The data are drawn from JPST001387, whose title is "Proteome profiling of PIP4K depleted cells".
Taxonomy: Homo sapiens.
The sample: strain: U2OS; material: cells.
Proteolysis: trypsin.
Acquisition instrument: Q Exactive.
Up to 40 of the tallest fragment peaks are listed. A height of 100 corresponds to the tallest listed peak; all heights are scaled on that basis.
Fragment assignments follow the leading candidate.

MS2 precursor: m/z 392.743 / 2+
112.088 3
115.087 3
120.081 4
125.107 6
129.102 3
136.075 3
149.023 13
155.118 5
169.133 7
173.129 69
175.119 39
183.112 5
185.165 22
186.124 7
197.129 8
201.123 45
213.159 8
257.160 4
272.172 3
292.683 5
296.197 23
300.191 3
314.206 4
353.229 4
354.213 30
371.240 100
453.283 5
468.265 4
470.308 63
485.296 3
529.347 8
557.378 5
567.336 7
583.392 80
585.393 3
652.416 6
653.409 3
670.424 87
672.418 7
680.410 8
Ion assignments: 112.088 is imm. R-NH3, 175.119 is y1, 257.160 is b5++, 272.172 is y2, 353.229 is b3-H2O, 354.213 is b3-NH3, 371.240 is b3, 653.409 is y6-NH3
Best candidate: NKKAAPR
Confidence in the match: weak